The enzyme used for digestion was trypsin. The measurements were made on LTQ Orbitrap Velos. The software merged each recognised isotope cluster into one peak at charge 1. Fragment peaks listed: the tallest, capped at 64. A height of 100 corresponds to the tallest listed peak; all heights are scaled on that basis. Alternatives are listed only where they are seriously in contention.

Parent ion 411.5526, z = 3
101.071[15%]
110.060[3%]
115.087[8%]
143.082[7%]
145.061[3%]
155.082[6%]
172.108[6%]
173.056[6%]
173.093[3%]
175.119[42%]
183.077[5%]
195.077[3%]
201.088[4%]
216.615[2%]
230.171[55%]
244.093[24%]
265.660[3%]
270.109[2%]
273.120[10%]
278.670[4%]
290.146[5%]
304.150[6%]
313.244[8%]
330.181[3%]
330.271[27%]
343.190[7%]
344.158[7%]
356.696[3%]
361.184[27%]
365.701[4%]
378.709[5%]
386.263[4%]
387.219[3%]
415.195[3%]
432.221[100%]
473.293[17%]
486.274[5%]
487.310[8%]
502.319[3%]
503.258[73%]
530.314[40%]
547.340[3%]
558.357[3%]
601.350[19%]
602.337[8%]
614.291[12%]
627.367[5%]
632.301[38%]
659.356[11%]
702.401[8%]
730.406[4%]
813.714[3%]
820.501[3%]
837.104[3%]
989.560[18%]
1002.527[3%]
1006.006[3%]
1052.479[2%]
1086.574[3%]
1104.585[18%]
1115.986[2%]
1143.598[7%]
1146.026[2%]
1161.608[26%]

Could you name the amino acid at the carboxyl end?
Arginine [R].

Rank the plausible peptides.
AGDK[+229.1629]EAAADR [very high]

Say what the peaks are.
a_2 101.071
int(AA-CO) 115.087
int(AA) 143.082
int(GD-CO) 145.061
int(GD) 173.056
int(EA-CO) 173.093
y_1 175.119
int(EA-H2O) 183.077
int(EA) 201.088
y_4(2+) 216.615
intact tag 230.171
b_3 244.093
y_2-NH3 273.120
y_2 290.146
y_3-NH3 344.158
b_5-H2O(2+) 356.696
y_3 361.184
b_5(2+) 365.701
y_4-NH3 415.195
y_4 432.221
int(DK[+229.1629]) 473.293
y_7-H2O(2+) 486.274
int(K[+229.1629]E) 487.310
y_5 503.258
int(GDK[+229.1629]) 530.314
b_4 601.350
int(DK[+229.1629]E) 602.337
y_6-H2O 614.291
y_6 632.301
int(GDK[+229.1629]E) 659.356
y_7 989.560
y_8-H2O 1086.574
y_8 1104.585
y_9-H2O 1143.598
y_9 1161.608

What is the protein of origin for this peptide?
Contactin-2 (Cntn2, Q61330), residues 856 to 865.